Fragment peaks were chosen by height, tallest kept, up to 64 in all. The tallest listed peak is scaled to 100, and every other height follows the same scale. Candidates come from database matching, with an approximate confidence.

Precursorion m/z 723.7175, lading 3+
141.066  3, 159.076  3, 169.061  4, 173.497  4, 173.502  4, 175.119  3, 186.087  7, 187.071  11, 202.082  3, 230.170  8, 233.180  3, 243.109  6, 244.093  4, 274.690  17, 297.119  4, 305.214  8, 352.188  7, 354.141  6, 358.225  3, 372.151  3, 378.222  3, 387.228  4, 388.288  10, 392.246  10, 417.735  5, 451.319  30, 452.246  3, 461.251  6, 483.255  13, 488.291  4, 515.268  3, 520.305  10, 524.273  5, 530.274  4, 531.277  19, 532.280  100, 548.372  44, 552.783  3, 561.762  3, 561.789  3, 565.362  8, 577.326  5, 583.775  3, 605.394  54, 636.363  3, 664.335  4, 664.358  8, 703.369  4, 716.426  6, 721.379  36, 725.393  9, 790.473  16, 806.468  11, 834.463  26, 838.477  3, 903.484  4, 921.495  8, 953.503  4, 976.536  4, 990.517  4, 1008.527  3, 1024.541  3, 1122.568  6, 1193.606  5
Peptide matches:
1) (+304.21)-SQGSGLSSGGAGEGQGPK(+304.21) (prob. 99%)
Molecular formula: C77[13C]14H151N23[15N]4O33
Explained intensity: 58%
Cleavages seen: 14 of 17
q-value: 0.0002
Observed mass: 2168.131 Da
Residues the ladder does not order: G12-E13, G14-Q15
Annotation: 159.076 -> internal-GE-CO, 169.061 -> internal-GE-H2O, 186.087 -> internal-QG, 187.071 -> internal-GE, 202.082 -> internal-GSG, 243.109 -> internal-GQG, 244.093 -> internal-GEG, 274.690 -> y2(2+), 305.214 -> intact tag, 372.151 -> internal-GEGQ, 387.228 -> y5-NH3(2+), 392.246 -> b1, 451.319 -> y1, 520.305 -> b2, 548.372 -> y2, 577.326 -> b3, 605.394 -> y3, 636.363 -> a4, 664.358 -> b4, 703.369 -> b5-H2O, 716.426 -> y4-NH3, 721.379 -> b5, 790.473 -> y5, 806.468 -> a6, 834.463 -> b6, 903.484 -> b7-H2O, 921.495 -> b7, 976.536 -> y7, 990.517 -> b8-H2O, 1008.527 -> b8, 1122.568 -> b10, 1193.606 -> b11

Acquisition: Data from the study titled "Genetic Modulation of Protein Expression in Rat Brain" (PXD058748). The sample comes from Rattus norvegicus. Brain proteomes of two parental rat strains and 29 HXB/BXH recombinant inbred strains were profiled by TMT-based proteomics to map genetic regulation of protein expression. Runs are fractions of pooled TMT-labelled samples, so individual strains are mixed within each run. The digest was prepared with trypsin. Instrument and fragmentation method: Orbitrap Fusion, HCD.